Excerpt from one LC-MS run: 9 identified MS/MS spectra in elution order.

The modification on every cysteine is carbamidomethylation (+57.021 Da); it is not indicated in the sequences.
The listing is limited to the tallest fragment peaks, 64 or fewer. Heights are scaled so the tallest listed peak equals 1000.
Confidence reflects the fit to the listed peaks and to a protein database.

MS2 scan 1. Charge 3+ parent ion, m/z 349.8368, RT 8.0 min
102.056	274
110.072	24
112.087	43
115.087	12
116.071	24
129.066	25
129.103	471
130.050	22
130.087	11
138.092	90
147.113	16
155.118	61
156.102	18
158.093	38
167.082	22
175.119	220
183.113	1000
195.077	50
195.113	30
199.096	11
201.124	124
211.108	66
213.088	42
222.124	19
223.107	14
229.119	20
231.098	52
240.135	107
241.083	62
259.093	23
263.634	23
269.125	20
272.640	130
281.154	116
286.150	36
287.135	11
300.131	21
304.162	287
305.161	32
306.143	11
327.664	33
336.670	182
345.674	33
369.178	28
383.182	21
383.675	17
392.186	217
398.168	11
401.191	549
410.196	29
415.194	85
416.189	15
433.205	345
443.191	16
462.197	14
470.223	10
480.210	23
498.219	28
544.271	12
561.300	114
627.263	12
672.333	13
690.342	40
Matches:
1. EVEEKEER [99%]
Calculated monoisotopic mass: 1046.4880 Da; Precursor mass error: +0.5 ppm; Explained intensity: 53%; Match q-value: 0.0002; Observed mass: 1046.489 Da
Labelled peaks:
102.056	274 a1
110.072	24 n/a
112.087	43 imm. R-NH3
115.087	12 n/a
116.071	24 n/a
129.066	25 n/a
129.103	471 n/a
130.050	22 n/a
130.087	11 n/a
138.092	90 n/a
147.113	16 n/a
155.118	61 n/a
156.102	18 n/a
158.093	38 y1-NH3
167.082	22 n/a
175.119	220 y1
183.113	1000 n/a
195.077	50 n/a
195.113	30 n/a
199.096	11 n/a
201.124	124 a2
211.108	66 b2-H2O
213.088	42 n/a
222.124	19 n/a
223.107	14 n/a
229.119	20 b2
231.098	52 EE-CO internal
240.135	107 n/a
241.083	62 EE-H2O internal
259.093	23 EE internal
263.634	23 n/a
269.125	20 n/a
272.640	130 y4-NH3++
281.154	116 y4++
286.150	36 y2-H2O
287.135	11 y2-NH3
300.131	21 n/a
304.162	287 y2
305.161	32 n/a
306.143	11 n/a
327.664	33 n/a
336.670	182 y5-H2O++
345.674	33 y5++
369.178	28 n/a
383.182	21 n/a
383.675	17 n/a
392.186	217 n/a
398.168	11 n/a
401.191	549 y6-H2O++
410.196	29 y6++
415.194	85 y3-H2O
416.189	15 n/a
433.205	345 y3
443.191	16 n/a
462.197	14 n/a
470.223	10 n/a
480.210	23 n/a
498.219	28 n/a
544.271	12 y4-NH3
561.300	114 y4
627.263	12 n/a
672.333	13 y5-H2O
690.342	40 y5

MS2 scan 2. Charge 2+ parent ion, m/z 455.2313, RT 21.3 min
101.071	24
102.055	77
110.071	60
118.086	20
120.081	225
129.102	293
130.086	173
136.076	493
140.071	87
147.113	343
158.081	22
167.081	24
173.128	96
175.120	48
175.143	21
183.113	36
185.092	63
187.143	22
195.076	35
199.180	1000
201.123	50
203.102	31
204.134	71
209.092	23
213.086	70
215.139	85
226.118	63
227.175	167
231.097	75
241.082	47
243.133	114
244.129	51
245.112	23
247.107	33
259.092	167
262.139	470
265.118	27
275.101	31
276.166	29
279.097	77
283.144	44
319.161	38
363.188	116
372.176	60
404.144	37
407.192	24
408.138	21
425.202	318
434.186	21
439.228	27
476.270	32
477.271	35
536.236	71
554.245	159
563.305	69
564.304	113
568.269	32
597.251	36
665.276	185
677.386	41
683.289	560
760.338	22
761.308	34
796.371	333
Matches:
1. LLEEYDK [99%]
Calculated monoisotopic mass: 908.4491 Da; Precursor mass error: -1.2 ppm; Explained intensity: 74%; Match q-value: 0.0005; Observed mass: 908.448 Da
Labelled peaks:
101.071	24 n/a
102.055	77 imm. E
110.071	60 n/a
118.086	20 n/a
120.081	225 n/a
129.102	293 y1-H2O
130.086	173 y1-NH3
136.076	493 imm. Y
140.071	87 n/a
147.113	343 y1
158.081	22 n/a
167.081	24 n/a
173.128	96 n/a
175.120	48 n/a
175.143	21 n/a
183.113	36 n/a
185.092	63 n/a
187.143	22 n/a
195.076	35 n/a
199.180	1000 a2
201.123	50 n/a
203.102	31 n/a
204.134	71 n/a
209.092	23 n/a
213.086	70 n/a
215.139	85 LE-CO internal
226.118	63 n/a
227.175	167 b2
231.097	75 EE-CO internal
241.082	47 EE-H2O internal
243.133	114 LE internal
244.129	51 y2-H2O
245.112	23 y2-NH3
247.107	33 n/a
259.092	167 EE internal
262.139	470 y2
265.118	27 n/a
275.101	31 n/a
276.166	29 n/a
279.097	77 YD internal
283.144	44 n/a
319.161	38 n/a
363.188	116 n/a
372.176	60 LEE internal
404.144	37 n/a
407.192	24 y3-H2O
408.138	21 EYD internal
425.202	318 y3
434.186	21 n/a
439.228	27 n/a
476.270	32 n/a
477.271	35 n/a
536.236	71 y4-H2O
554.245	159 y4
563.305	69 n/a
564.304	113 n/a
568.269	32 n/a
597.251	36 n/a
665.276	185 y5-H2O
677.386	41 n/a
683.289	560 y5
760.338	22 n/a
761.308	34 n/a
796.371	333 y6

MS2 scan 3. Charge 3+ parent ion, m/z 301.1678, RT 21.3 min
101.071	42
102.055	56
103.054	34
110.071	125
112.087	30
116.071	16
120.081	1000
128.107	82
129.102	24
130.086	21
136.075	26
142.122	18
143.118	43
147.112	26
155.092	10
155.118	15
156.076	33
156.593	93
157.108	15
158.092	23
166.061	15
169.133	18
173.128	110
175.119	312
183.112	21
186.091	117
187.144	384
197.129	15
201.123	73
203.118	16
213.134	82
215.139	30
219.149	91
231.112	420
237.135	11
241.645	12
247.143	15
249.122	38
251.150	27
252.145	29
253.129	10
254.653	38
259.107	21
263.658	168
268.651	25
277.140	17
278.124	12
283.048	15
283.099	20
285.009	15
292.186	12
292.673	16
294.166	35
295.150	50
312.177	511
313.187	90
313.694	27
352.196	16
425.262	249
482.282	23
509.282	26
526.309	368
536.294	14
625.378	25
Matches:
1. EFVTIHR [99%]
Calculated monoisotopic mass: 900.4818 Da; Precursor mass error: -0.2 ppm; Explained intensity: 75%; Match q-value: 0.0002; Observed mass: 900.482 Da
Labelled peaks:
101.071	42 n/a
102.055	56 a1
103.054	34 n/a
110.071	125 imm. H
112.087	30 imm. R-NH3
116.071	16 n/a
120.081	1000 imm. F
128.107	82 n/a
129.102	24 n/a
130.086	21 n/a
136.075	26 n/a
142.122	18 n/a
143.118	43 n/a
147.112	26 n/a
155.092	10 n/a
155.118	15 n/a
156.076	33 n/a
156.593	93 y2++
157.108	15 y1-H2O
158.092	23 y1-NH3
166.061	15 n/a
169.133	18 n/a
173.128	110 VT-CO internal
175.119	312 y1
183.112	21 VT-H2O internal
186.091	117 n/a
187.144	384 TI-CO internal
197.129	15 TI-H2O internal
201.123	73 VT internal
203.118	16 n/a
213.134	82 y3++
215.139	30 TI internal
219.149	91 FV-CO internal
231.112	420 n/a
237.135	11 n/a
241.645	12 n/a
247.143	15 FV internal
249.122	38 a2
251.150	27 IH internal
252.145	29 n/a
253.129	10 n/a
254.653	38 y4-H2O++
259.107	21 b2-H2O
263.658	168 y4++
268.651	25 n/a
277.140	17 n/a
278.124	12 n/a
283.048	15 n/a
283.099	20 n/a
285.009	15 n/a
292.186	12 n/a
292.673	16 n/a
294.166	35 y2-H2O
295.150	50 y2-NH3
312.177	511 y2
313.187	90 n/a
313.694	27 n/a
352.196	16 TIH internal
425.262	249 y3
482.282	23 n/a
509.282	26 y4-NH3
526.309	368 y4
536.294	14 n/a
625.378	25 y5

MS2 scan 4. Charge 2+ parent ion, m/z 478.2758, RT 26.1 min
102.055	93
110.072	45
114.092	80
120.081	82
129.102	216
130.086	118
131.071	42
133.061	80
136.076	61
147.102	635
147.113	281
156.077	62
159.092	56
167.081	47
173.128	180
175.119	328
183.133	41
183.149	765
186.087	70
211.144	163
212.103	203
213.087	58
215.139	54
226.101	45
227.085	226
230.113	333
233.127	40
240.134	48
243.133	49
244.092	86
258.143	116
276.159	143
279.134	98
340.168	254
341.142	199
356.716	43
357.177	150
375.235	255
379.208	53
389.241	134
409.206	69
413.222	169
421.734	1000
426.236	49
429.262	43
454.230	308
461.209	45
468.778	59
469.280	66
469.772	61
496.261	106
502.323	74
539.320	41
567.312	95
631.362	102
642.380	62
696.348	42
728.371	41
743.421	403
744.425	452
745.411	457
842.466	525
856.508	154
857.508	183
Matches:
1. IPNELIEK [99%]
Calculated monoisotopic mass: 954.5386 Da; Precursor mass error: -1.6 ppm; Explained intensity: 52%; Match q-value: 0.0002; Observed mass: 954.537 Da
Labelled peaks:
102.055	93 imm. E
110.072	45 n/a
114.092	80 n/a
120.081	82 n/a
129.102	216 y1-H2O
130.086	118 y1-NH3
131.071	42 n/a
133.061	80 n/a
136.076	61 n/a
147.102	635 n/a
147.113	281 y1
156.077	62 n/a
159.092	56 n/a
167.081	47 n/a
173.128	180 n/a
175.119	328 n/a
183.133	41 n/a
183.149	765 a2
186.087	70 n/a
211.144	163 b2
212.103	203 PN internal
213.087	58 n/a
215.139	54 EL-CO internal
226.101	45 n/a
227.085	226 n/a
230.113	333 n/a
233.127	40 n/a
240.134	48 n/a
243.133	49 EL internal
244.092	86 NE internal
258.143	116 y2-H2O
276.159	143 y2
279.134	98 n/a
340.168	254 n/a
341.142	199 n/a
356.716	43 n/a
357.177	150 NEL internal
375.235	255 n/a
379.208	53 n/a
389.241	134 y3
409.206	69 n/a
413.222	169 y7-NH3++
421.734	1000 y7++
426.236	49 a4
429.262	43 n/a
454.230	308 b4
461.209	45 n/a
468.778	59 n/a
469.280	66 precursor-H2O++
469.772	61 precursor-NH3++
496.261	106 n/a
502.323	74 y4
539.320	41 a5
567.312	95 b5
631.362	102 y5
642.380	62 n/a
696.348	42 n/a
728.371	41 y6-NH3
743.421	403 n/a
744.425	452 n/a
745.411	457 y6
842.466	525 y7
856.508	154 n/a
857.508	183 n/a

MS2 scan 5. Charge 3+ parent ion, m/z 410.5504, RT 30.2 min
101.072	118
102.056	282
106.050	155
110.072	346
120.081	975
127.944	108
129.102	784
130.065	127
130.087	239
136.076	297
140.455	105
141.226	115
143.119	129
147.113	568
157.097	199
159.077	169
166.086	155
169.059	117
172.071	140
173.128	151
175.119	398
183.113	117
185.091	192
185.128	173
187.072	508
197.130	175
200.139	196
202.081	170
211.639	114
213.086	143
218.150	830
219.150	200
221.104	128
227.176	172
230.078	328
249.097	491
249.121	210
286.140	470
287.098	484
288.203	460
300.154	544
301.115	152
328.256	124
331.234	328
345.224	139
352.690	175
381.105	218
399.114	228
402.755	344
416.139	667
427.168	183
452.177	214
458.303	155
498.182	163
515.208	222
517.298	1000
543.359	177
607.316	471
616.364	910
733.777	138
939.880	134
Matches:
1. DNGEVVVGEIAK [99%]
Calculated monoisotopic mass: 1228.6299 Da; Precursor mass error: -0.5 ppm; Explained intensity: 48%; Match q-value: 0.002; Observed mass: 1228.629 Da
Labelled peaks:
101.072	118 n/a
102.056	282 imm. E
106.050	155 n/a
110.072	346 n/a
120.081	975 n/a
127.944	108 n/a
129.102	784 y1-H2O
130.065	127 n/a
130.087	239 y1-NH3
136.076	297 n/a
140.455	105 n/a
141.226	115 n/a
143.119	129 n/a
147.113	568 y1
157.097	199 n/a
159.077	169 n/a
166.086	155 n/a
169.059	117 n/a
172.071	140 n/a
173.128	151 n/a
175.119	398 n/a
183.113	117 n/a
185.091	192 n/a
185.128	173 n/a
187.072	508 n/a
197.130	175 n/a
200.139	196 y2-H2O
202.081	170 a2
211.639	114 n/a
213.086	143 n/a
218.150	830 y2
219.150	200 n/a
221.104	128 n/a
227.176	172 n/a
230.078	328 b2
249.097	491 n/a
249.121	210 n/a
286.140	470 GEV internal
287.098	484 b3
288.203	460 n/a
300.154	544 GEI internal
301.115	152 NGE internal
328.256	124 n/a
331.234	328 y3
345.224	139 n/a
352.690	175 n/a
381.105	218 n/a
399.114	228 b4-NH3
402.755	344 n/a
416.139	667 b4
427.168	183 n/a
452.177	214 n/a
458.303	155 n/a
498.182	163 b5-NH3
515.208	222 b5
517.298	1000 y5
543.359	177 n/a
607.316	471 n/a
616.364	910 y6
733.777	138 n/a
939.880	134 n/a

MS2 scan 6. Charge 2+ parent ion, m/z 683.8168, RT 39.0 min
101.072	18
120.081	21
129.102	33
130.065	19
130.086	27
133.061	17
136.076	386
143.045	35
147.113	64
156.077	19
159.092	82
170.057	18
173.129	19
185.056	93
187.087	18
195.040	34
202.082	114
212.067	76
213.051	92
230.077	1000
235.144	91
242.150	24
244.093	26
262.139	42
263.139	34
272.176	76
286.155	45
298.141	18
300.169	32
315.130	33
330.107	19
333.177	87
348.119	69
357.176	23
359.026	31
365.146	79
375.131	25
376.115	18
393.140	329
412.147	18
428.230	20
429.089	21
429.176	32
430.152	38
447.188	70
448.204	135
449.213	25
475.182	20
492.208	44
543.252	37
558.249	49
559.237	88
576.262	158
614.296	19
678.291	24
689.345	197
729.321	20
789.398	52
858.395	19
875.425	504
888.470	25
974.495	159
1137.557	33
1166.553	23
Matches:
1. DNYVWIQDADK [99%]
Calculated monoisotopic mass: 1365.6201 Da; Precursor mass error: -0.8 ppm; Explained intensity: 85%; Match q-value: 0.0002; Observed mass: 1365.619 Da
Labelled peaks:
101.072	18 imm. Q
120.081	21 n/a
129.102	33 y1-H2O
130.065	19 n/a
130.086	27 y1-NH3
133.061	17 n/a
136.076	386 imm. Y
143.045	35 n/a
147.113	64 y1
156.077	19 n/a
159.092	82 imm. W
170.057	18 n/a
173.129	19 n/a
185.056	93 n/a
187.087	18 n/a
195.040	34 n/a
202.082	114 a2
212.067	76 b2-H2O
213.051	92 b2-NH3
230.077	1000 b2
235.144	91 YV-CO internal
242.150	24 IQ internal
244.093	26 QD internal
262.139	42 y2
263.139	34 YV internal
272.176	76 WI-CO internal
286.155	45 VW internal
298.141	18 n/a
300.169	32 WI internal
315.130	33 QDA internal
330.107	19 n/a
333.177	87 y3
348.119	69 n/a
357.176	23 IQD internal
359.026	31 n/a
365.146	79 a3
375.131	25 b3-H2O
376.115	18 b3-NH3
393.140	329 b3
412.147	18 n/a
428.230	20 WIQ internal
429.089	21 n/a
429.176	32 n/a
430.152	38 n/a
447.188	70 n/a
448.204	135 y4
449.213	25 n/a
475.182	20 b4-NH3
492.208	44 b4
543.252	37 WIQD internal
558.249	49 y5-H2O
559.237	88 y5-NH3
576.262	158 y5
614.296	19 n/a
678.291	24 b5
689.345	197 y6
729.321	20 n/a
789.398	52 n/a
858.395	19 y7-NH3
875.425	504 y7
888.470	25 n/a
974.495	159 y8
1137.557	33 y9
1166.553	23 n/a

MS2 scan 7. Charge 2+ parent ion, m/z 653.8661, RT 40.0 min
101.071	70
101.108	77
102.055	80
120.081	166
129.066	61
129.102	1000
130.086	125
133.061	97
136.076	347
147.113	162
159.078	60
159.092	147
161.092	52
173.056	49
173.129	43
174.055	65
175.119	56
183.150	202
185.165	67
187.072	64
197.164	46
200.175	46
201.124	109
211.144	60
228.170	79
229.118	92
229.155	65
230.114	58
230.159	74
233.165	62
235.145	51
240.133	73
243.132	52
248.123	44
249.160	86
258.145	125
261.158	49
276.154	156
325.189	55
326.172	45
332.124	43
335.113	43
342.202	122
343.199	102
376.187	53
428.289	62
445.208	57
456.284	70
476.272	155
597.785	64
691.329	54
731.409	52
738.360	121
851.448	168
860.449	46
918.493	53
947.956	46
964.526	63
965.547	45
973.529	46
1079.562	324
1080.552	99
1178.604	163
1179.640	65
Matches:
1. KVDIIFDSIEK [99%]
Calculated monoisotopic mass: 1305.7180 Da; Precursor mass error: -0.3 ppm; Explained intensity: 53%; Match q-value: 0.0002; Observed mass: 1305.718 Da
Labelled peaks:
101.071	70 n/a
101.108	77 a1
102.055	80 imm. E
120.081	166 imm. F
129.066	61 n/a
129.102	1000 y1-H2O
130.086	125 y1-NH3
133.061	97 n/a
136.076	347 n/a
147.113	162 y1
159.078	60 n/a
159.092	147 n/a
161.092	52 n/a
173.056	49 n/a
173.129	43 n/a
174.055	65 n/a
175.119	56 n/a
183.150	202 n/a
185.165	67 n/a
187.072	64 n/a
197.164	46 n/a
200.175	46 a2
201.124	109 n/a
211.144	60 b2-NH3
228.170	79 b2
229.118	92 n/a
229.155	65 n/a
230.114	58 n/a
230.159	74 n/a
233.165	62 n/a
235.145	51 n/a
240.133	73 n/a
243.132	52 n/a
248.123	44 n/a
249.160	86 n/a
258.145	125 y2-H2O
261.158	49 n/a
276.154	156 y2
325.189	55 b3-H2O
326.172	45 b3-NH3
332.124	43 n/a
335.113	43 n/a
342.202	122 DII internal
343.199	102 b3
376.187	53 IFD internal
428.289	62 a4
445.208	57 n/a
456.284	70 b4
476.272	155 y4
597.785	64 n/a
691.329	54 n/a
731.409	52 n/a
738.360	121 y6
851.448	168 y7
860.449	46 n/a
918.493	53 b8
947.956	46 n/a
964.526	63 y8
965.547	45 n/a
973.529	46 n/a
1079.562	324 y9
1080.552	99 n/a
1178.604	163 n/a
1179.640	65 n/a

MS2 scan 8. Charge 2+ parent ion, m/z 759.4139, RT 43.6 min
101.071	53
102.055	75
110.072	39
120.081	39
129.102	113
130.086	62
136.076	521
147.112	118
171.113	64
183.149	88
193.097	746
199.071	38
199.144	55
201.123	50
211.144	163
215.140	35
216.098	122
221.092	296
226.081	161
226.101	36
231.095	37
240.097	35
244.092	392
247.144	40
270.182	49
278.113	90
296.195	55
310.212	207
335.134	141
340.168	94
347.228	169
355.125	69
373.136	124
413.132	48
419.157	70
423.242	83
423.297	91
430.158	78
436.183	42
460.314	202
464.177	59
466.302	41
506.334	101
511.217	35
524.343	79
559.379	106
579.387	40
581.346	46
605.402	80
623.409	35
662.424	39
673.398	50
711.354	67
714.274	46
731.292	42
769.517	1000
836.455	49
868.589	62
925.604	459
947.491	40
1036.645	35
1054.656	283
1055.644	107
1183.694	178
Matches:
1. GYNEEGVPIVLTVK [99%]
Calculated monoisotopic mass: 1516.8137 Da; Precursor mass error: -0.3 ppm; Explained intensity: 80%; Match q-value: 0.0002; Observed mass: 1516.813 Da
Labelled peaks:
101.071	53 n/a
102.055	75 imm. E
110.072	39 n/a
120.081	39 n/a
129.102	113 y1-H2O
130.086	62 y1-NH3
136.076	521 imm. Y
147.112	118 y1
171.113	64 n/a
183.149	88 PI-CO internal
193.097	746 a2
199.071	38 n/a
199.144	55 n/a
201.123	50 TV internal
211.144	163 PI internal
215.140	35 LT internal
216.098	122 NE-CO internal
221.092	296 b2
226.081	161 NE-H2O internal
226.101	36 n/a
231.095	37 n/a
240.097	35 n/a
244.092	392 NE internal
247.144	40 n/a
270.182	49 n/a
278.113	90 YN internal
296.195	55 n/a
310.212	207 VPI internal
335.134	141 b3
340.168	94 n/a
347.228	169 y3
355.125	69 NEE-H2O internal
373.136	124 NEE internal
413.132	48 n/a
419.157	70 n/a
423.242	83 n/a
423.297	91 PIVL internal
430.158	78 NEEG internal
436.183	42 a4
460.314	202 y4
464.177	59 b4
466.302	41 n/a
506.334	101 n/a
511.217	35 n/a
524.343	79 PIVLT internal
559.379	106 y5
579.387	40 n/a
581.346	46 n/a
605.402	80 n/a
623.409	35 PIVLTV internal
662.424	39 n/a
673.398	50 n/a
711.354	67 n/a
714.274	46 n/a
731.292	42 b7-H2O
769.517	1000 y7
836.455	49 n/a
868.589	62 y8
925.604	459 y9
947.491	40 n/a
1036.645	35 y10-H2O
1054.656	283 y10
1055.644	107 n/a
1183.694	178 y11

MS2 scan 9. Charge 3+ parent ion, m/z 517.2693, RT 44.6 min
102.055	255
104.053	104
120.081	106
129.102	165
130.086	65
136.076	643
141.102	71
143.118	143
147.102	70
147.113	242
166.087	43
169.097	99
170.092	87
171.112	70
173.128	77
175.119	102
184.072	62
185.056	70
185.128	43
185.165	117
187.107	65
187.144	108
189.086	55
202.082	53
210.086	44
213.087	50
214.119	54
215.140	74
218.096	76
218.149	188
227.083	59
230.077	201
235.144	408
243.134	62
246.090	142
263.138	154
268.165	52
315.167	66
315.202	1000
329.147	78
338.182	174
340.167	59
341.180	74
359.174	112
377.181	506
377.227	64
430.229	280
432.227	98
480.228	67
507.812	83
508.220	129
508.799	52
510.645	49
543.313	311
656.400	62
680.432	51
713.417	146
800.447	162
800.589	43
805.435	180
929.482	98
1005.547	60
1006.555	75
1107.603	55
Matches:
1. YVNMIESGIIDPAK [99%]
Calculated monoisotopic mass: 1548.7858 Da; Precursor mass error: +0.2 ppm; Explained intensity: 69%; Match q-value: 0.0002; Observed mass: 1548.786 Da
Labelled peaks:
102.055	255 imm. E
104.053	104 imm. M
120.081	106 n/a
129.102	165 y1-H2O
130.086	65 y1-NH3
136.076	643 imm. Y
141.102	71 PA-CO internal
143.118	143 GI-CO internal
147.102	70 n/a
147.113	242 y1
166.087	43 n/a
169.097	99 PA internal
170.092	87 n/a
171.112	70 GI internal
173.128	77 n/a
175.119	102 n/a
184.072	62 n/a
185.056	70 n/a
185.128	43 n/a
185.165	117 n/a
187.107	65 n/a
187.144	108 n/a
189.086	55 n/a
202.082	53 n/a
210.086	44 n/a
213.087	50 DP internal
214.119	54 VN internal
215.140	74 IE-CO internal
218.096	76 NM-CO internal
218.149	188 y2
227.083	59 n/a
230.077	201 n/a
235.144	408 a2
243.134	62 IE internal
246.090	142 NM internal
263.138	154 b2
268.165	52 n/a
315.167	66 n/a
315.202	1000 y3
329.147	78 n/a
338.182	174 n/a
340.167	59 n/a
341.180	74 n/a
359.174	112 b3-H2O
377.181	506 b3
377.227	64 n/a
430.229	280 y4
432.227	98 n/a
480.228	67 a4
507.812	83 n/a
508.220	129 b4
508.799	52 n/a
510.645	49 n/a
543.313	311 y5
656.400	62 y6
680.432	51 n/a
713.417	146 y7
800.447	162 y8
800.589	43 n/a
805.435	180 n/a
929.482	98 y9
1005.547	60 n/a
1006.555	75 n/a
1107.603	55 n/a

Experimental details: Digestion of the proteins employed trypsin. Note that the data were acquired on Q Exactive HF with HCD fragmentation.